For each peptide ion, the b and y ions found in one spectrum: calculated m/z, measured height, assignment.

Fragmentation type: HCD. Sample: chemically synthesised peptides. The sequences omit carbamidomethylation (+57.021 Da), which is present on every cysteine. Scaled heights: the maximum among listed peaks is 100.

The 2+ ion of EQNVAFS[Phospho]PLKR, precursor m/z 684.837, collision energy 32
```
mz 175.119 intensity 100 y1;
mz 258.108 intensity 44 b2;
mz 303.214 intensity 7 y2;
mz 372.151 intensity 43 b3;
mz 449.731 intensity 9 y7^2+;
mz 471.220 intensity 11 b4;
mz 513.351 intensity 80 y4;
mz 680.349 intensity 15 y5;
mz 827.418 intensity 21 y6;
mz 898.455 intensity 61 y7;
mz 997.523 intensity 14 y8;
mz 1111.566 intensity 26 y9
```

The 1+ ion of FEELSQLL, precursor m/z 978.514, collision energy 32
```
mz 132.102 intensity 8 y1;
mz 245.186 intensity 9 y2;
mz 277.118 intensity 74 b2;
mz 373.245 intensity 4 y3;
mz 406.161 intensity 100 b3;
mz 519.245 intensity 33 b4;
mz 606.277 intensity 11 b5;
mz 734.336 intensity 14 b6;
mz 847.420 intensity 12 b7
```

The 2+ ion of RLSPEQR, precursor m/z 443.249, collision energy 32
```
mz 175.119 intensity 59 y1;
mz 303.178 intensity 100 y2;
mz 357.224 intensity 24 b3;
mz 529.273 intensity 10 y4;
mz 583.320 intensity 94 b5;
mz 616.305 intensity 29 y5;
mz 711.378 intensity 26 b6;
mz 729.389 intensity 30 y6
```

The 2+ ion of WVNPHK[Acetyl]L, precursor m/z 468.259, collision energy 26
```
mz 286.155 intensity 30 b2;
mz 302.207 intensity 18 y2;
mz 400.198 intensity 8 b3;
mz 402.711 intensity 4 b6^2+;
mz 439.266 intensity 100 y3;
mz 536.319 intensity 54 y4;
mz 634.310 intensity 7 b5;
mz 650.362 intensity 57 y5;
mz 749.430 intensity 47 y6
```

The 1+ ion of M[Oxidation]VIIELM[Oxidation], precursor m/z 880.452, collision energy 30
```
mz 166.053 intensity 22 y1;
mz 247.111 intensity 51 b2;
mz 279.137 intensity 35 y2;
mz 360.195 intensity 100 b3;
mz 473.279 intensity 18 b4;
mz 521.264 intensity 14 y4;
mz 602.322 intensity 18 b5;
mz 715.406 intensity 5 b6
```